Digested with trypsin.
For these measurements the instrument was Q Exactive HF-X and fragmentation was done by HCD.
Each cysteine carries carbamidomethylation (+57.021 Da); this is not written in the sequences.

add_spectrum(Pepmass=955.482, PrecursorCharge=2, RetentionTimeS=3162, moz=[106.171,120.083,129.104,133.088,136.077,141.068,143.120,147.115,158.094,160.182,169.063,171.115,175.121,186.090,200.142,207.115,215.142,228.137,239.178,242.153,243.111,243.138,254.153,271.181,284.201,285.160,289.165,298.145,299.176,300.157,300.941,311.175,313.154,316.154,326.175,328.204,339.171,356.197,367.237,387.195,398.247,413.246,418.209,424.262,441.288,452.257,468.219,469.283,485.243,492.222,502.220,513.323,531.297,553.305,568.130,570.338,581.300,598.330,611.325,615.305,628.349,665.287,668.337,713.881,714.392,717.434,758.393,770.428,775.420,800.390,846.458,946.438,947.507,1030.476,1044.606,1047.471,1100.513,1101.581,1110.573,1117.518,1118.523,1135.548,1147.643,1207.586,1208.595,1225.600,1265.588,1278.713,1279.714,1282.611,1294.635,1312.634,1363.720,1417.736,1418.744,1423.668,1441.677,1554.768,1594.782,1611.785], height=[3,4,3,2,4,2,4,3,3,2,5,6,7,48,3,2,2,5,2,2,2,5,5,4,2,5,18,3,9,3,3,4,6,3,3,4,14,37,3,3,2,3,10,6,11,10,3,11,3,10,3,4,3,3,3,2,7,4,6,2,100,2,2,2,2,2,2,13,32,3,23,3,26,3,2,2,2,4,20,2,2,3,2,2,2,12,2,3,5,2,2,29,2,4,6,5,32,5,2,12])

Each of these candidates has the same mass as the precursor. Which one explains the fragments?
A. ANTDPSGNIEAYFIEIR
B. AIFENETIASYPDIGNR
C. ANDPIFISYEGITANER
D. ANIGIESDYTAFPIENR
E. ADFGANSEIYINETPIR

Best fit: D
The counts of b and y ions that match are 2 for A, 3 for B, 4 for C, 22 for D and 1 for E.

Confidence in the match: very high, 98%
Matched peaks: [(175.121, "y1+"), (289.165, "y2+"), (418.209, "y3+"), (531.297, "y4+"), (628.349, "y5+"), (775.420, "y6+"), (846.458, "y7+"), (947.507, "y8+"), (1110.573, "y9+"), (1225.600, "y10+"), (1312.634, "y11+"), (1441.677, "y12+"), (1554.768, "y13+"), (1611.785, "y14+"), (186.090, "b2+"), (299.176, "b3+"), (356.197, "b4+"), (469.283, "b5+"), (598.330, "b6+"), (800.390, "b8+"), (1135.548, "b11+"), (1282.611, "b12+"), (611.325, "y5-NH3+"), (758.393, "y6-NH3+"), (1207.586, "y10-H2O+"), (1423.668, "y12-H2O+"), (169.063, "b2-NH3+"), (339.171, "b4-NH3+"), (452.257, "b5-NH3+"), (581.300, "b6-NH3+"), (668.337, "b7-NH3+"), (1047.471, "b10-NH3+"), (1118.523, "b11-NH3+"), (1265.588, "b12-NH3+"), (158.094, "a2+"), (271.181, "a3+"), (328.204, "a4+"), (441.288, "a5+"), (143.120, "internal IG-CO"), (171.115, "internal IG"), (200.142, "internal NI-CO"), (215.142, "internal IE-CO"), (228.137, "internal NI"), (243.138, "internal IE"), (284.201, "internal IGI"), (285.160, "internal NIG"), (300.157, "internal GIE"), (387.195, "internal GIES"), (398.247, "internal NIGI"), (413.246, "internal IGIE"), (120.083, "immonium F"), (136.077, "immonium Y"), (1208.595, "y10-H2O+ 13C")]